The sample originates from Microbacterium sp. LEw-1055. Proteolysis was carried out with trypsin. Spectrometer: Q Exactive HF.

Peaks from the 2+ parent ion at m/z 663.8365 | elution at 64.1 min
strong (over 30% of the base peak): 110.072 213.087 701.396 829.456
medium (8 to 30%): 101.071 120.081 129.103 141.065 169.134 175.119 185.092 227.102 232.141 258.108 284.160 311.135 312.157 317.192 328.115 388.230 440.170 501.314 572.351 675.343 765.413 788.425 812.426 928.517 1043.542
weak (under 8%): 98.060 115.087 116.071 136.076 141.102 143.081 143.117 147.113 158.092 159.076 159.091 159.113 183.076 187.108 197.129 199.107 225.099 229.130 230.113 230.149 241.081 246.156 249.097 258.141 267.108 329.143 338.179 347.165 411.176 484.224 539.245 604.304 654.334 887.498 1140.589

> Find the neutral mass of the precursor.
1325.658 Da, found by subtracting 1.00728 from the m/z and multiplying the difference by 2.

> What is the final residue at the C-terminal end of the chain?
It is arginine (R).

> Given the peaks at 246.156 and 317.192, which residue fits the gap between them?
The observed gap, 71.036, agrees with the residue mass of alanine (A), 71.037.

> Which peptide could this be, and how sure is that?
{"ADPDVQEALAAAR": "99%"}

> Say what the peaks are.
829.456 -> y8+, 701.396 -> y7+, 311.135 -> int. QEA-H2O, 572.351 -> y6+, 175.119 -> y1+, 312.157 -> int. PDV, 928.517 -> y9+, 501.314 -> y5+, 388.230 -> y4+, 328.115 -> int. DPD, 1043.542 -> y10+, 812.426 -> y8-NH3+, 101.071 -> imm. Q, 317.192 -> y3+, 159.076 -> a2+, 246.156 -> y2+, 158.092 -> y1-NH3+, 329.143 -> int. QEA, 229.130 -> y2-NH3+, 1140.589 -> y11+

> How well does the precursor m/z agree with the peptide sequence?
The deviation from the calculated m/z of 663.8360 is +0.7 ppm.

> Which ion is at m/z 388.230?
m/z 388.230 = y4+; the last 4 residues (AAAR), charge 1+.

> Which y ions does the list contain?
y1, y2, y3, y4, y5, y6, y7, y8, y9, y10 and y11.

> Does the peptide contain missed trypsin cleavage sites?
No, none.